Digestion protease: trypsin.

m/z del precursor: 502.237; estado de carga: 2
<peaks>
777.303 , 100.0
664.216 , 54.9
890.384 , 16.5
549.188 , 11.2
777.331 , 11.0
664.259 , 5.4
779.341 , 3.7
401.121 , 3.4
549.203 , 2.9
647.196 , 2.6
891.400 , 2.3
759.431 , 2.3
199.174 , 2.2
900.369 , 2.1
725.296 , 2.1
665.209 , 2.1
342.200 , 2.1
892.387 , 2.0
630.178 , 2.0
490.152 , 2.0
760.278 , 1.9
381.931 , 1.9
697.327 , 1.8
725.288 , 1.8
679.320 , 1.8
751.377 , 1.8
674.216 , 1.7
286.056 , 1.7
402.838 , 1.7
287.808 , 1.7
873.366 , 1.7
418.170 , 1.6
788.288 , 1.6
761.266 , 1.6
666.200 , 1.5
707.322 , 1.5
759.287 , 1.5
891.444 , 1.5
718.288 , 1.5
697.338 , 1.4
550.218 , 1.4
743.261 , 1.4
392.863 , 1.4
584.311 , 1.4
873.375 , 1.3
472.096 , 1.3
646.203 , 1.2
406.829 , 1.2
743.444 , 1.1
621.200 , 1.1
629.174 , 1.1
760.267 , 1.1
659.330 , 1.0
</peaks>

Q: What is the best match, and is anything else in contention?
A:
#1 LLLDMY[Phospho]R - high, 95%

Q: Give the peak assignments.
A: 549.19 -> y3+, 664.22 -> y4+, 777.30 -> y5+, 890.38 -> y6+, 401.12 -> y2-NH3+, 646.20 -> y4-H2O+, 647.20 -> y4-NH3+, 759.29 -> y5-H2O+, 760.28 -> y5-NH3+, 873.37 -> y6-NH3+, 342.20 -> int LLD

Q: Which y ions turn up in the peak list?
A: y3, y4, y5 and y6.

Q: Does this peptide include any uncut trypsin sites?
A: Missed sites: 0.

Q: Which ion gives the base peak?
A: The ion y5+ gives the peak at m/z 777.303; it corresponds to the last 5 residues (LDMYR), charge 1+.